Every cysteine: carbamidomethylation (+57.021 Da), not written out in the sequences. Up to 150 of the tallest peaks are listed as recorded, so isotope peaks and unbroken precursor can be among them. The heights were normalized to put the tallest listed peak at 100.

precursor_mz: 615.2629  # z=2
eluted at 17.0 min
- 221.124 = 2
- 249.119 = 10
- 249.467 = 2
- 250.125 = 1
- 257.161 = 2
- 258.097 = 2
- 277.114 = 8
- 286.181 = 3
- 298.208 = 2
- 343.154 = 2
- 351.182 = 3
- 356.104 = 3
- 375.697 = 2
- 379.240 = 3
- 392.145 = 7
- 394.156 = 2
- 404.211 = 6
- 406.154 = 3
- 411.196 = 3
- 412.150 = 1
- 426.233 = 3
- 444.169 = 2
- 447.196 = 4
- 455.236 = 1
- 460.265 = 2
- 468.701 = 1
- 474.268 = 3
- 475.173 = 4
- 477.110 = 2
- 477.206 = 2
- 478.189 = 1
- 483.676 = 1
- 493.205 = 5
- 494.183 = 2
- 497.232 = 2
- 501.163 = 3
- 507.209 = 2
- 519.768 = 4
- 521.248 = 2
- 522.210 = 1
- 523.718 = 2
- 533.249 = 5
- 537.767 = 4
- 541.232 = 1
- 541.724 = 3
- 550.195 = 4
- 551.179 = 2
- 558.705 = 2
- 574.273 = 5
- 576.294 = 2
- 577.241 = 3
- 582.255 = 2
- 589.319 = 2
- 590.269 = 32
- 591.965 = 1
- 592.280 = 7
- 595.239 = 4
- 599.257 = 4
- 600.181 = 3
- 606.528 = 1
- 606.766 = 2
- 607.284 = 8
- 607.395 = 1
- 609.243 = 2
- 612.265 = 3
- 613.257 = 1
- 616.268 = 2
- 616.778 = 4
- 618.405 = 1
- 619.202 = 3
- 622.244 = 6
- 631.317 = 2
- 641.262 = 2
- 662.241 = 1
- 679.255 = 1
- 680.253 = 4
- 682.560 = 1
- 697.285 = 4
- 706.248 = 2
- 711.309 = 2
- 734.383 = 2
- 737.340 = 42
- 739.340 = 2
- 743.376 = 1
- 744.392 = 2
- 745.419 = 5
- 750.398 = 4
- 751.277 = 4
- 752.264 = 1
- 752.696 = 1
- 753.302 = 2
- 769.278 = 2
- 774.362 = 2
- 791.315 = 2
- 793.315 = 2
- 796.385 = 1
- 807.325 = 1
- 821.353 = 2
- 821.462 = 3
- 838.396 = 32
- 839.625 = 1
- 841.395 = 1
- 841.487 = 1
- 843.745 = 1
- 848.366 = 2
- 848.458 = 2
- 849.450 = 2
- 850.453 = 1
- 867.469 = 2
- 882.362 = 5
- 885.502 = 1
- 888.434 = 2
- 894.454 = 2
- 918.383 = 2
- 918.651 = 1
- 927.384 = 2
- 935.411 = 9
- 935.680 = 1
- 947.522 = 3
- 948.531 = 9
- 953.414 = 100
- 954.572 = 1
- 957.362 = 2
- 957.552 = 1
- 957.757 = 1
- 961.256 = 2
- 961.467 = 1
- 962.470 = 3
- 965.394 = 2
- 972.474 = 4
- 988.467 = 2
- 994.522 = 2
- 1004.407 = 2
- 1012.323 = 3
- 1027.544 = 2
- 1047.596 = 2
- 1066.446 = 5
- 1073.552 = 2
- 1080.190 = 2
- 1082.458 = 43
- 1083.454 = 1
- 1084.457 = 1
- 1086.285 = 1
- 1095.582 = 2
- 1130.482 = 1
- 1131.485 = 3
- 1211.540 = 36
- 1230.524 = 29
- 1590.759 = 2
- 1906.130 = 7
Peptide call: FEDTFGEEQK
Confidence: near certain, 99%
Modifications: none; Monoisotopic mass: 1228.5248 Da; Error: -11.0 ppm; Matched intensity: 48%; Cleavages seen: 7 of 9; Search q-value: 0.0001; From protein: Septin-type G domain-containing protein (PDIGIT_LOCUS8741, A0A9W4UGA9); Protein's organism: Periconia digitata; Order not fixed by the main ion series: E8-K10
Assignments: 249.119 = a_2, 250.125 = a_2+i, 257.161 = y_2-H2O, 277.114 = b_2, 392.145 = b_3, 404.211 = y_3, 444.169 = GEEQ internal, 468.701 = y_8-NH3^2, 475.173 = b_4-H2O, 477.206 = y_8^2, 533.249 = y_4, 541.724 = y_9^2, 590.269 = y_5, 606.766 = p-NH3^2, 622.244 = b_5-H2O, 679.255 = b_6-H2O, 697.285 = b_6, 737.340 = y_6, 821.353 = y_7-NH3, 838.396 = y_7, 935.411 = y_8-H2O, 953.414 = y_8, 1082.458 = y_9, 1083.454 = y_9+i, 1084.457 = y_9+2i

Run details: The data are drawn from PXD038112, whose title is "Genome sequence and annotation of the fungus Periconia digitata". The sample comes from Periconia digitata. Sample conditions: strain: Y3 (CNCM I-4278); material: mycelium. Proteins were digested with trypsin. Instrument used: timsTOF Pro.